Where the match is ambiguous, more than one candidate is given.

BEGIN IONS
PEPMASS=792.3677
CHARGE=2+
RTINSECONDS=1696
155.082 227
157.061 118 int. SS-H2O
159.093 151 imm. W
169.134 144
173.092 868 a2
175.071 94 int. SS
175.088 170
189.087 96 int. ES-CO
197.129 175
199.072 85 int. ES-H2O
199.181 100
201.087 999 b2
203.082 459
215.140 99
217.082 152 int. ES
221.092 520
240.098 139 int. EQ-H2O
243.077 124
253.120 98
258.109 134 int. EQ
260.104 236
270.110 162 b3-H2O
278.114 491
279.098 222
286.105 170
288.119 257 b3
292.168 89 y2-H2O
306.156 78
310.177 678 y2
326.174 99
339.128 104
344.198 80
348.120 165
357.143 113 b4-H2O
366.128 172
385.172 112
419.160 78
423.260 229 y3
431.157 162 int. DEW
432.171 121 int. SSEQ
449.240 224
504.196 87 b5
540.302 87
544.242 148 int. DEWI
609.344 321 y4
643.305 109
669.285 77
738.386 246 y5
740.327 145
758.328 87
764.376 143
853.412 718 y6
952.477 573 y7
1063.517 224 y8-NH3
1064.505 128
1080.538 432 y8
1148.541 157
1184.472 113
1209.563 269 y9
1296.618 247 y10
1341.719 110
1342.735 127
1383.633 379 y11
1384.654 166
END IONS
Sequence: AESSEQVDEWIYK
Confidence: 99%
Formula: C70H102N16O26 | Precursor mass error: +3.6 ppm | Matched intensity: 59% | Cleavages seen: 10 of 12

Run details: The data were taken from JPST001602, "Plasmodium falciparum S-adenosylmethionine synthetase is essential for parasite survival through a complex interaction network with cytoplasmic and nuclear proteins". The sample: organism: Plasmodium falciparum; strain: NF54; extract: streptavidin pull-down of biotinylated proteins; method: nanoLC-MS/MS Orbitrap Exploris 480 DDA positive mode. Protease for the digest: trypsin. These are HCD spectra.